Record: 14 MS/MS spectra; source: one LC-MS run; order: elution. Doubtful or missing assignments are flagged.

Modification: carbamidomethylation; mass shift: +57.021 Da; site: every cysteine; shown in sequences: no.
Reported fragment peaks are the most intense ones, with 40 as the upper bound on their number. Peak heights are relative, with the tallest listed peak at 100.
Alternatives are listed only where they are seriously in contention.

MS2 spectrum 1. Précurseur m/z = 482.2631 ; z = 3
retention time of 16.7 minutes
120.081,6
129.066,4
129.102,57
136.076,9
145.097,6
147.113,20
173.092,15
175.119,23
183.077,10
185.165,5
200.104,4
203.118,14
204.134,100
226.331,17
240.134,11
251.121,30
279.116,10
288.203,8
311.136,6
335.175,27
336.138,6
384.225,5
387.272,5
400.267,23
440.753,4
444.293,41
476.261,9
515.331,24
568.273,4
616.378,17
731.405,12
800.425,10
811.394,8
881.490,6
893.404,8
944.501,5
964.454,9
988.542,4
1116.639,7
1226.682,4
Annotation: y1 +R at 175.119 | y2 +I at 288.203 | y3 +V at 387.272 | y4 +G at 444.293 | y5 +A at 515.331 | y6 +T at 616.378 | y7 +D at 731.405 | y9 +EK at 988.542 | y10 +K at 1116.639 | y11-H2O at 1226.682 | b2-H2O at 183.077 | b3-H2O at 311.136 | b5-H2O at 568.273 | b7-H2O at 811.394 | a2 at 173.092 | parent-H2O(3+) at 476.261
Candidates, best first:
- EAQKEKDTAGVIR - 0.99

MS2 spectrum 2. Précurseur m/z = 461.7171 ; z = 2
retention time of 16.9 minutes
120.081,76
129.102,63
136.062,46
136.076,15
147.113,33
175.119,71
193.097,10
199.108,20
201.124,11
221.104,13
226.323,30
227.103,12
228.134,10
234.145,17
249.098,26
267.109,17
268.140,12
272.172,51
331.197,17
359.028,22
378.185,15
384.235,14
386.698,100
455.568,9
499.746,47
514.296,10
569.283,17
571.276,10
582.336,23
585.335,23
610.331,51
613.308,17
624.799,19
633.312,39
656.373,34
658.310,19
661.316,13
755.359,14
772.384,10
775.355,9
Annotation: y1 +K at 147.113 | y2 +S at 234.145 | y3 +P at 331.197 | y6 +SEN at 661.316 | y7 +N at 775.355 | y1-H2O at 129.102 | imm F at 120.081
Candidates, best first:
- FNSENPSK - 0.99

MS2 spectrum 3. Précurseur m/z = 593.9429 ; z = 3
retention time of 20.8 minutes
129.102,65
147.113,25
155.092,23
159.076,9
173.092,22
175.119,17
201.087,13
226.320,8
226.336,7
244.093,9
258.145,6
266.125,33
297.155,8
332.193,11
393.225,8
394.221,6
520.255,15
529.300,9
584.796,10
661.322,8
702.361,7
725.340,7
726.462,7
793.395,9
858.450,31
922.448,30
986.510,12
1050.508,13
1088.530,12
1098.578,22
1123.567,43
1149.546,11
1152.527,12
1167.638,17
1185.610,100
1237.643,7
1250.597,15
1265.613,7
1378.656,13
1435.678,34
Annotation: y1 +R at 175.119 | y10 at 1149.546 | y11 +T at 1250.597 | y12(2+) +A at 661.322 | y13 +G at 1378.656 | y14 +G at 1435.678
Candidates, best first:
- ESQGGATSTEGTRDVER - 0.90

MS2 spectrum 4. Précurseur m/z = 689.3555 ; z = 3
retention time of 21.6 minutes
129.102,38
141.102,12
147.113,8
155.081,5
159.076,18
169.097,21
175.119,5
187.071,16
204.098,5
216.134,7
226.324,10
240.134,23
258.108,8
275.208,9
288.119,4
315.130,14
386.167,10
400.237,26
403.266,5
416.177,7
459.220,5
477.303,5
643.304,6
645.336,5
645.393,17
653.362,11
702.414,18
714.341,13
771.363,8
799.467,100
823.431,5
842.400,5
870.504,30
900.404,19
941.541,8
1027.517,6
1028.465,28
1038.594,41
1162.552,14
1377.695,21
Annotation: y1 +K at 147.113 | y2 +K at 275.208 | y4 +TT at 477.303 | y6 +PA at 645.393 | y7 +G at 702.414 | y8 +P at 799.467 | y8(2+) at 400.237 | y9 +A at 870.504 | y10 +A at 941.541 | y11 +P at 1038.594 | b2 +DA at 187.071 | b3 +Q at 315.130 | b4 +A at 386.167 | b6 +EK at 643.304 | b7 +Q at 771.363 | b8 +E at 900.404 | b9 +Q at 1028.465 | y1-H2O at 129.102 | a2 at 159.076 | int PA-CO at 141.102 | int PG at 155.081 | int PA at 169.097 | int PAA at 240.134 | int QE at 258.108
Candidates, best first:
- DAQAEKQEQPAAPGPATTKK - 0.99

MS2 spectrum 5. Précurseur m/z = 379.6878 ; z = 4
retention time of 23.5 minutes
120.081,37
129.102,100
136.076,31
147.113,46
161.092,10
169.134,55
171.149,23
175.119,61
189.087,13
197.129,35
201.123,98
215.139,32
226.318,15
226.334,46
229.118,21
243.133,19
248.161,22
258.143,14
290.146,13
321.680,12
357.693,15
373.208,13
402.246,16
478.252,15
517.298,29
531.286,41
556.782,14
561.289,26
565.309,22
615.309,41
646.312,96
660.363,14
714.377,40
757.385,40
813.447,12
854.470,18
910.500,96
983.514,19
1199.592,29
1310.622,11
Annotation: y1 +R at 175.119 | y6 at 854.470 | y7 +E at 983.514 | y8(2+) +E at 556.782 | y9 +S at 1199.592 | b2 +TS at 189.087 | y10-NH3 at 1310.622 | a2 at 161.092
Candidates, best first:
- TSQSEETRVWHR - 0.90

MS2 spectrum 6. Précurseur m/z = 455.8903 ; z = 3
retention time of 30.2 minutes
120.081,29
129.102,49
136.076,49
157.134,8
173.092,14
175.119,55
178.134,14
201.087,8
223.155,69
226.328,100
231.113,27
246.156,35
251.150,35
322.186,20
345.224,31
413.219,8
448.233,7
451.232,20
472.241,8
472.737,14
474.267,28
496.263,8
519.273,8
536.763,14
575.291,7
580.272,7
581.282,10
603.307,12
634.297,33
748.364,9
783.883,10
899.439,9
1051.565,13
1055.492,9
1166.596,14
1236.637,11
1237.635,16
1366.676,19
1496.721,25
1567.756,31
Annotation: y1 +R at 175.119 | y3 +CL at 448.233 | y4 +A at 519.273 | y5 +D at 634.297 | y8-H2O(2+) at 472.241 | y8-NH3(2+) at 472.737 | y9-H2O(2+) at 536.763 | imm F at 120.081
Candidates, best first:
- QFEQAKDACLR - 0.90

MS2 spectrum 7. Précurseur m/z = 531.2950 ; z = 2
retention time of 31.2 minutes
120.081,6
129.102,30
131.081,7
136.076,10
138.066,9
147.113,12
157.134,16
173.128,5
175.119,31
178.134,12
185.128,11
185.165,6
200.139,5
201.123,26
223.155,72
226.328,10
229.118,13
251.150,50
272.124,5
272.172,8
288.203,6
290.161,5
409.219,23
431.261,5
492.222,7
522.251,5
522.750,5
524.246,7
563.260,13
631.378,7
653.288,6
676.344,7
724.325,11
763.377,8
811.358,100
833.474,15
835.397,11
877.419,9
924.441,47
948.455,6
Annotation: y1 +K at 147.113 | y4 +GNI at 431.261 | y6 +VT at 631.378 | y8 +TT at 833.474 | b2 +VE at 229.118 | y1-H2O at 129.102 | a2 at 201.123
Candidates, best first:
- VETTVTGNIK - 0.90
Probably co-isolated: HLSAEDFSR [z=2] - y1 at 175.119 | b2 at 251.150 | b4 at 409.219 | y4 at 524.246 | b6 at 653.288 | y6 at 724.325 | y7 at 811.358 | y8 at 924.441

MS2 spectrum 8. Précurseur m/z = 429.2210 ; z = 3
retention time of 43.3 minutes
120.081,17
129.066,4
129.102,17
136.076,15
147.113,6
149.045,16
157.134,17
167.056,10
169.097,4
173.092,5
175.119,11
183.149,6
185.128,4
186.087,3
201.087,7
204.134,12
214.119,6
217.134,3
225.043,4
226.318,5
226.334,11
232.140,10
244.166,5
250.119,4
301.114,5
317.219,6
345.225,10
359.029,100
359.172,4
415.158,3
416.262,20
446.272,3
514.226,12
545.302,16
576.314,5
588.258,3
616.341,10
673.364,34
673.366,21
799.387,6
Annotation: y1 +R at 175.119 | y2 +G at 232.140 | y3 +L at 345.225 | y4 +A at 416.262 | y5 +E at 545.302 | y6 +A at 616.341 | y7 +G at 673.364 | b2 +VN at 214.119 | b5 +ADN at 514.226 | int NAD at 301.114 | int NADN at 415.158
Candidates, best first:
- VNADNVGAEALGR - 0.99

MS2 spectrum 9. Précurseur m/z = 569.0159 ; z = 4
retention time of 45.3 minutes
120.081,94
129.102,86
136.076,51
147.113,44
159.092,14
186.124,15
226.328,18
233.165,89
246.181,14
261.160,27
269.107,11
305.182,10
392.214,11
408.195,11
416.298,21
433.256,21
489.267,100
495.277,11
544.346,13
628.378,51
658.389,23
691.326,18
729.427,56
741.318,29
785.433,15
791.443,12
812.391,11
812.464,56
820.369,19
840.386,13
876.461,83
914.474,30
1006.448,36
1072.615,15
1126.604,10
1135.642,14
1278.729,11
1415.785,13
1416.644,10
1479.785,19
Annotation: y1 +K at 147.113 | y3 +GT at 305.182 | y4 +S at 392.214 | y5 +P at 489.267 | y7 +SD at 691.326 | y8 +E at 820.369 | y9 +W at 1006.448 | b6 at 741.318 | b7 +V at 840.386 | y1-H2O at 129.102 | y13-NH3 at 1416.644 | a7 at 812.391 | imm W at 159.092
Candidates, best first:
- LNMHMNVQNGKWESDPSGTK - 0.90
Probably co-isolated: RLYPPSAEYPDLRK [z=3] - y3 at 416.298 | b3 at 433.256 | y5 at 628.378 | b7 at 785.433 | y6 at 791.443 | b8 at 914.474

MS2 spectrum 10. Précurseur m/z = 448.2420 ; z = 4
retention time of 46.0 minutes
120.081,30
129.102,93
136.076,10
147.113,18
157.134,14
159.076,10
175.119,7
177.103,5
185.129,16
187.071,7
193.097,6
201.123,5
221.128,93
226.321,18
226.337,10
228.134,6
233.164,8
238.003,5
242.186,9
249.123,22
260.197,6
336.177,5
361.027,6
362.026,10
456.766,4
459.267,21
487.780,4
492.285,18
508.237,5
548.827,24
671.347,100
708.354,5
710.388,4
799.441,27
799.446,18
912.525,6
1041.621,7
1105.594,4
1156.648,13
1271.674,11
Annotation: y1 +K at 147.113 | y8(2+) at 487.780 | y9 +M at 1105.594 | b2 +VQ at 228.134 | y1-H2O at 129.102
Candidates, best first:
- VQEQLSMAEKELEKK - 0.90

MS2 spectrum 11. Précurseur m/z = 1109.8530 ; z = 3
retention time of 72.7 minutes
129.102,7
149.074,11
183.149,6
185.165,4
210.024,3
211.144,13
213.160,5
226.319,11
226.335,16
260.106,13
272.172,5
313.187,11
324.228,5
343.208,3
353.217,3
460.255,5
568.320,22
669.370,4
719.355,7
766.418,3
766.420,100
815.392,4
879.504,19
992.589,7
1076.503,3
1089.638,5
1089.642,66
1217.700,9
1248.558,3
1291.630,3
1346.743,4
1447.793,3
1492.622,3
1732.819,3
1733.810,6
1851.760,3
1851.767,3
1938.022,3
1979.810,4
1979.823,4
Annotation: y2 +PR at 272.172 | y3 +A at 343.208 | y6 +PGA at 568.320 | y7 +T at 669.370 | y8 +P at 766.420 | y9 +L at 879.504 | y10 +L at 992.589 | y11 +P at 1089.642 | y12 +Q at 1217.700 | y13 +E at 1346.743 | y14 +T at 1447.793 | b2 +MQ at 260.106 | b6 at 719.355 | int PL-CO at 183.149 | int PL at 211.144 | int PSK at 313.187 | int PLL at 324.228 | int PSKF at 460.255
Candidates, best first:
- MQPSKFPEEGGFGDEDETEQPLLPTPGAAPR - 0.90

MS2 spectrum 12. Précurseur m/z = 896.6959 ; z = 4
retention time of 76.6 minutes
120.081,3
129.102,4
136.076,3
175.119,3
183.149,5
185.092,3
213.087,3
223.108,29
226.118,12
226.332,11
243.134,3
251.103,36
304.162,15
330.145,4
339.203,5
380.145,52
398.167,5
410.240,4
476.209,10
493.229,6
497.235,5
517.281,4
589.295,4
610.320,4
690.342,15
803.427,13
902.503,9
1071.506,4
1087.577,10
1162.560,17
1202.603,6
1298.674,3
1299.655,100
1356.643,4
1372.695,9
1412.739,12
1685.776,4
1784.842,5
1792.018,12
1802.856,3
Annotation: y4 at 517.281 | y10 at 1162.560 | y12 +PL at 1372.695 | b2 +SP at 185.092 | b11 at 1071.506 | b14 +PTS at 1356.643 | b18 at 1802.856 | y1-H2O at 129.102 | b17-H2O at 1685.776 | b18-H2O at 1784.842 | b24-H2O(2+) at 1202.603 | imm Y at 136.076
Candidates, best first:
- SPSVSPDRGSTPTSPYSVPQIAPLPSSTLCPICK - 0.60
- something unlisted - 0.40

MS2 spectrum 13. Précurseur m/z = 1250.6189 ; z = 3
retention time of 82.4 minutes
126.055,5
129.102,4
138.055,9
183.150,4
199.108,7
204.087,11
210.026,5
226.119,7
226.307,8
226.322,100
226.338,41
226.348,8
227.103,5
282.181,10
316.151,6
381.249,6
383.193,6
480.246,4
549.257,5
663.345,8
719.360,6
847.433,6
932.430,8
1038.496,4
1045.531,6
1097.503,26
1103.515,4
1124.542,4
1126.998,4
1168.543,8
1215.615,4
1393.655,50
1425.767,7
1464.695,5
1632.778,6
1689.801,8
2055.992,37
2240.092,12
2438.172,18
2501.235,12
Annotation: y10 at 1097.503 | y10(2+) at 549.257 | y11 +A at 1168.543 | y14 +PGA at 1393.655 | y15 +A at 1464.695 | y17 +PA at 1632.778 | y18 +G at 1689.801 | y22 at 2055.992 | y24 +PS at 2240.092 | y26 +PT at 2438.172 | b10 at 932.430 | int AGP at 226.119 | int PIA at 282.181 | int IGIP at 381.249 | int PTPS at 383.193 | int PTPSP at 480.246
Candidates, best first:
- ENSGSSSIGIPIAVPTPSPPTAGPAAPGAAPGSQYGTMTR - 0.90

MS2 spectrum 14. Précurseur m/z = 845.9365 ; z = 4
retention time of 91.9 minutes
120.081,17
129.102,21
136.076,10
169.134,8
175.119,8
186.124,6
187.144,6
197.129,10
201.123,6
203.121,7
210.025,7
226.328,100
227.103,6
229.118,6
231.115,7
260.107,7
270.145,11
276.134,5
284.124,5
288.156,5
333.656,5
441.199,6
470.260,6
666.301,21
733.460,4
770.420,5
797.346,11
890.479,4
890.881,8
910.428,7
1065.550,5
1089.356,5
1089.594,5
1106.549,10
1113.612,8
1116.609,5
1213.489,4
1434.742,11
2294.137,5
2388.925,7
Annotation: y1 +R at 175.119 | y5 at 666.301 | y5(2+) at 333.656 | y6 +M at 797.346 | y7 +L at 910.428 | y9 +PV at 1106.549 | b3 +STV at 288.156 | b3-H2O at 270.145 | b5-H2O at 470.260 | int PEG at 284.124 | imm F at 120.081 | imm Y at 136.076
Candidates, best first:
- STVLSEPVLFLKPSTAYAPEGSPVLMPAYCR - 0.60
- something unlisted - 0.40

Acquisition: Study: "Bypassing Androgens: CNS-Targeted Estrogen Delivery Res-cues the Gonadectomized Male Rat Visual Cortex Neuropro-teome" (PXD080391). The specimen is from Rattus norvegicus. Recorded for this sample: strain: Brown Norway; material: visual cortex. Enzyme: trypsin. MS/MS acquired on Orbitrap Exploris 480.